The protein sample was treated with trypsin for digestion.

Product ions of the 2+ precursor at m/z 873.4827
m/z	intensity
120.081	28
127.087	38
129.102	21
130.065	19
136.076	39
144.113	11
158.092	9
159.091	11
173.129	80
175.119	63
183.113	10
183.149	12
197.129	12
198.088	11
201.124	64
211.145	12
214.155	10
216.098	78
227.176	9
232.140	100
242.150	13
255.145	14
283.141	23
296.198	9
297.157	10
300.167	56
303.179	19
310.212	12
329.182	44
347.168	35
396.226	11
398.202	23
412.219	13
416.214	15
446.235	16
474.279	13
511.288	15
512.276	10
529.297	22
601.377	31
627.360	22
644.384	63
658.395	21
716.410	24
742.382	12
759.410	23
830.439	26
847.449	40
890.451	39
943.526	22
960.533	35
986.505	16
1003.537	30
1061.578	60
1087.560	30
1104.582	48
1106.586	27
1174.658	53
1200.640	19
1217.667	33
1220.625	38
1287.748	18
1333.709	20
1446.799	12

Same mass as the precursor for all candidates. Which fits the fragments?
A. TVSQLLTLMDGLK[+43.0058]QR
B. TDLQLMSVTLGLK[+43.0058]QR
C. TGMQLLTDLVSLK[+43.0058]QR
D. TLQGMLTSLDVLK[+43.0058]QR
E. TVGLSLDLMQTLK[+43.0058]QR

Chosen: A (TVSQLLTLMDGLK[+43.0058]QR).

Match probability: 0.90
What each peak is: 158.092 (y1-NH3), 173.129 (a2), 175.119 (y1), 183.113 (b2-H2O), 201.124 (b2), 303.179 (y2), 329.182 (internal SQL), 398.202 (b4-H2O), 416.214 (b4), 474.279 (y3), 511.288 (b5-H2O), 512.276 (b5-NH3), 529.297 (b5), 627.360 (y5-NH3), 644.384 (y5), 742.382 (y6-NH3), 759.410 (y6), 890.451 (y7), 986.505 (y8-NH3), 1003.537 (y8), 1087.560 (y9-NH3), 1104.582 (y9), 1200.640 (y10-NH3), 1217.667 (y10)